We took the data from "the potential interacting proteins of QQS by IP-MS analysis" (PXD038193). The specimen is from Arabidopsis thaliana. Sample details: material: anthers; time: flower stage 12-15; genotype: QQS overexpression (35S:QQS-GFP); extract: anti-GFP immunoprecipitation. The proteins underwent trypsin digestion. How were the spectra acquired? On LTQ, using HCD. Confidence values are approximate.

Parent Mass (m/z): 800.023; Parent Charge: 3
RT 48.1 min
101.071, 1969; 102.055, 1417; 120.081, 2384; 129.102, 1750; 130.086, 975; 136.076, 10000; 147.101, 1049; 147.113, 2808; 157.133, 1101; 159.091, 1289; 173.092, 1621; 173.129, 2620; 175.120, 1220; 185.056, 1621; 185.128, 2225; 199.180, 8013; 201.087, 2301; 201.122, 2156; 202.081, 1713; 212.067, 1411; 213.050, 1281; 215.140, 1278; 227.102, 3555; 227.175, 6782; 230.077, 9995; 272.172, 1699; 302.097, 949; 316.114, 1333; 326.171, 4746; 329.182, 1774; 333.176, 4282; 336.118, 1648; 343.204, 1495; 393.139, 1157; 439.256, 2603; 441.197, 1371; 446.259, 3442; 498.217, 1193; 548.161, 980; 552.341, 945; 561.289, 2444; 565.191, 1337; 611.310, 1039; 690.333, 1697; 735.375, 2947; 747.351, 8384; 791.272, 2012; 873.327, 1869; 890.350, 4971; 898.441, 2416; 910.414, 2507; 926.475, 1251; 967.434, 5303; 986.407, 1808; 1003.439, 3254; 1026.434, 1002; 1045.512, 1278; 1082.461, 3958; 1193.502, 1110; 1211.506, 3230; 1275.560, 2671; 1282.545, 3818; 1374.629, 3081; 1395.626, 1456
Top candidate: DNYGDPEVIIAEN[Deamidated]GYGEDLGEK (0.99)
Modified residues: deamidation on N13
Elemental formula: C103H152N24O42
Matched intensity: 76%
Bonds covered: 16 of 21
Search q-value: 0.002
Observed mass: 2397.047 Da
Order not fixed by the main ion series: D1-N2, G4-D5, P6-V8, G20-E21
Peak identities: {"102.055": "imm E", "129.102": "y1-H2O", "130.086": "y1-NH3", "136.076": "imm Y", "147.113": "y1", "157.133": "IA-CO internal", "173.092": "AE-CO internal", "185.128": "IA internal", "199.180": "II-CO internal", "201.087": "AE internal", "202.081": "a2", "212.067": "b2-H2O", "213.050": "b2-NH3", "227.102": "PE internal", "227.175": "II internal", "230.077": "b2", "302.097": "EN[Deamidated]G internal", "316.114": "AEN[Deamidated] internal", "326.171": "PEV internal", "333.176": "y3", "336.118": "YGD internal", "393.139": "b3", "439.256": "PEVI internal", "441.197": "DPEV internal", "446.259": "y4", "548.161": "b5-NH3", "552.341": "PEVII internal", "561.289": "y5", "565.191": "b5", "690.333": "y6", "747.351": "y7", "873.327": "b8-NH3", "890.350": "b8", "910.414": "y8", "967.434": "y9", "986.407": "b9-NH3", "1003.439": "b9", "1082.461": "y10", "1193.502": "y11-H2O", "1211.506": "y11", "1282.545": "y12", "1395.626": "y13"}